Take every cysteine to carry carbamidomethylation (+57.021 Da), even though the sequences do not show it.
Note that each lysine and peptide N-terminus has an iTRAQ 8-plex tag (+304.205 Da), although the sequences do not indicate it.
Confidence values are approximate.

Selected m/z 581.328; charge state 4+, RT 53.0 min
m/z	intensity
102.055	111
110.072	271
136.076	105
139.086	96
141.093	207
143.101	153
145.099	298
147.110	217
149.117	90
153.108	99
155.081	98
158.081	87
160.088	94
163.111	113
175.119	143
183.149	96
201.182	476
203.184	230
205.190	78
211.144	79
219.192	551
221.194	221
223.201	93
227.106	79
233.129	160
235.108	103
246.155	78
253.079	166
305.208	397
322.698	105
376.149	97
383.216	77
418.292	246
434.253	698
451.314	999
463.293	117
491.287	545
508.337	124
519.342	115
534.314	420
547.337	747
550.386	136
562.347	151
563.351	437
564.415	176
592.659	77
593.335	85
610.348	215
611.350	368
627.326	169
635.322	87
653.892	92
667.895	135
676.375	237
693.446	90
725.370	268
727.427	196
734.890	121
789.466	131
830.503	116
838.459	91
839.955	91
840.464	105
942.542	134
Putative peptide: ELPPLFNFTEHEIK (confident, 99%)
Molecular formula: C95[13C]14H168N24[15N]2O29; Calculated monoisotopic mass: 2321.2881 Da; Bonds covered: 7 of 13; Measured neutral mass: 2321.283 Da; Order taken from the database: P4-L5, F6-E10, E12-I13
Annotated peaks:
102.055: imm. E
110.072: imm. H
434.253: b1
451.314: y1
519.342: a2
547.337: b2
592.659: y12+++
693.446: y3
734.890: y9++
830.503: y4
839.955: y11++
840.464: y11++ isotope

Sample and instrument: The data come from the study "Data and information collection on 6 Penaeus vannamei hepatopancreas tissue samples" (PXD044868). The sample comes from Penaeus vannamei. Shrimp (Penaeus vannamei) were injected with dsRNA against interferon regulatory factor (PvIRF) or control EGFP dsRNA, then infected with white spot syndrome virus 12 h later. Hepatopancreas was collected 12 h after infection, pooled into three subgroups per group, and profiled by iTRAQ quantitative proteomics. Enzyme used for proteolysis: trypsin. MS/MS acquired on Q Exactive HF.